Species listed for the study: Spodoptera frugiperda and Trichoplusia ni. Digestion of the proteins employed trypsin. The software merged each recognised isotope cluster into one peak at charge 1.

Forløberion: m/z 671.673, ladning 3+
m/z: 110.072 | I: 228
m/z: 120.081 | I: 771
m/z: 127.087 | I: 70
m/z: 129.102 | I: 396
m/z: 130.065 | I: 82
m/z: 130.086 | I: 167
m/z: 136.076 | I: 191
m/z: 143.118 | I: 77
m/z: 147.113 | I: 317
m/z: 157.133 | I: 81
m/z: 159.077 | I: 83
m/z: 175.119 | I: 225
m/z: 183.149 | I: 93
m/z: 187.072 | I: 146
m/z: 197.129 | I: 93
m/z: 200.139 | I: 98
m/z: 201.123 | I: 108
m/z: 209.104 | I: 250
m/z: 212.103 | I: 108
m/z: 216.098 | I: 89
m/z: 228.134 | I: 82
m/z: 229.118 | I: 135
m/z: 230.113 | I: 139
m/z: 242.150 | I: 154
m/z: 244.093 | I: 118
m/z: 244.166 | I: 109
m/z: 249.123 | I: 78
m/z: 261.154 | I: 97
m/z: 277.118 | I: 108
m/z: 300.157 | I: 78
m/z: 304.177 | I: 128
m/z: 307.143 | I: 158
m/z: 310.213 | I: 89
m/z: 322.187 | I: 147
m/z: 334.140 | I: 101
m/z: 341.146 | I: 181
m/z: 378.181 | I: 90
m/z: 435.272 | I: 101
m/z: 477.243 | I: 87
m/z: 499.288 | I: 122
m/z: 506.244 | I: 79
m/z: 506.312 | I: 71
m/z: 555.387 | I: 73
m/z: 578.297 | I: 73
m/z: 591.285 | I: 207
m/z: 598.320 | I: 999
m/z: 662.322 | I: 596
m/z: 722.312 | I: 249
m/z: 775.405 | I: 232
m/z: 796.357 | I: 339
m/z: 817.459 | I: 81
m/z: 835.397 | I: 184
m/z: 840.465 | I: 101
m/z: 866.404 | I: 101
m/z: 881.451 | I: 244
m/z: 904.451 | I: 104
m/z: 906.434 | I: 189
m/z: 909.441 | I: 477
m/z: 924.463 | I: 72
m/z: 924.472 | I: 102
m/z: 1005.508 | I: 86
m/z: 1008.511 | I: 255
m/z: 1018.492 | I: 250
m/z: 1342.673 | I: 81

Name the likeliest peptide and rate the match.
GTAHVDSAGIVVAISEQAC[+57.0215]K (confidence 99%)

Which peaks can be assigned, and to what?
110.07 is immonium H, 129.10 is y1-H2O, 130.09 is y1-NH3, 147.11 is y1, 159.08 is b2, 212.10 is b3-H2O, 216.10 is internal SAG, 230.11 is b3, 242.15 is internal AGI, 307.14 is y2, 378.18 is y3, 722.31 is y6, 796.36 is b9, 835.40 is y7, 881.45 is a10, 906.43 is y8, 909.44 is b10, 1005.51 is y9, 1008.51 is b11

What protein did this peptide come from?
Late endosomal/lysosomal adaptor and MAPK and MTOR activator 5 (SFRICE_025615, A0A2H1WT84, Spodoptera frugiperda), residues 35 to 54 (shared; other genes: 1).

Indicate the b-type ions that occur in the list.
b2, b3, b9, b10 and b11.

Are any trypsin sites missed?
Zero.